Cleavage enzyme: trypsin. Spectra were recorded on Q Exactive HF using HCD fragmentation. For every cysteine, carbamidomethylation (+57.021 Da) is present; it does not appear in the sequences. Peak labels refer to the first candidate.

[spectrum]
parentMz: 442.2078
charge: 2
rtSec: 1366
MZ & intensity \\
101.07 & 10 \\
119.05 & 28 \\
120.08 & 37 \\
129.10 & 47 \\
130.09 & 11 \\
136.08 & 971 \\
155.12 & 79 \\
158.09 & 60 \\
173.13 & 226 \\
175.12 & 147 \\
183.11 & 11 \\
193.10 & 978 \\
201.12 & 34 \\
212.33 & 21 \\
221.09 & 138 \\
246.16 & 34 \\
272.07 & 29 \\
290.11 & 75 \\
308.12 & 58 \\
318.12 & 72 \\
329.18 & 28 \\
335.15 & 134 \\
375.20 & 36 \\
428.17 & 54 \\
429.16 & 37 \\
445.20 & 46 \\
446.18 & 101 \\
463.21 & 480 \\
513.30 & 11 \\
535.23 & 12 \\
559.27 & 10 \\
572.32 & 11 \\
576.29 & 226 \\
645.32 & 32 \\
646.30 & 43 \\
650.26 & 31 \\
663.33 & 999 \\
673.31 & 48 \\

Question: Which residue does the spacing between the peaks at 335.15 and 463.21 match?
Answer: Observed 128.06, residue mass 128.06, matched to glutamine (Q).

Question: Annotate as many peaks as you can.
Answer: 175.12: y1 | 335.15: y2 | 463.21: y3 | 576.29: y4 | 663.33: y5 | 221.09: b2 | 308.12: b3 | 158.09: y1-NH3 | 318.12: y2-NH3 | 445.20: y3-H2O | 446.18: y3-NH3 | 559.27: y4-NH3 | 645.32: y5-H2O | 646.30: y5-NH3 | 290.11: b3-H2O | 193.10: a2 | 173.13: internal SI-CO | 183.11: internal SI-H2O | 201.12: internal SI | 329.18: internal SIQ | 101.07: imm(Q) | 136.08: imm(Y)

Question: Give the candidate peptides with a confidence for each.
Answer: GYSIQCR, near certain, 99%